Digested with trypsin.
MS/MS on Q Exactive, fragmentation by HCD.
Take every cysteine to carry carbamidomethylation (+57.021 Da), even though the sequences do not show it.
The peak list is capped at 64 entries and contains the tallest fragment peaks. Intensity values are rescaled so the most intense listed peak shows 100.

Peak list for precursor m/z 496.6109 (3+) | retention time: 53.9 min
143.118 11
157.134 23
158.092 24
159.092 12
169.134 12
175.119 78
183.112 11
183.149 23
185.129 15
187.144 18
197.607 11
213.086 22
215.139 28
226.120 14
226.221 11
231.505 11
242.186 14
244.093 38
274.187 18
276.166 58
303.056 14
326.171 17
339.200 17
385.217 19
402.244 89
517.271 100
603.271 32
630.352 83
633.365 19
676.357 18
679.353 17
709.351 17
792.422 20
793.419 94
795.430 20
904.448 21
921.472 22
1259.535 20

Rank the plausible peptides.
LKDPLQYLDQVR
Confidence in the match: 0.99

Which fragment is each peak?
y(1)-NH3 = 158.092; y(1) = 175.119; DP internal = 213.086; b(2) = 242.186; DQ internal = 244.093; y(2) = 274.187; DPL internal = 326.171; b(3)-H2O = 339.200; y(3)-NH3 = 385.217; y(3) = 402.244; y(4) = 517.271; y(5) = 630.352; y(11)-NH3²⁺ = 679.353; y(6) = 793.419; y(7)-NH3 = 904.448; y(7) = 921.472

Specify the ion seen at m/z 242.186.
The identity of the m/z 242.186 peak is b(2): the first 2 residues (LK), charge 1+.

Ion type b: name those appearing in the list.
b2.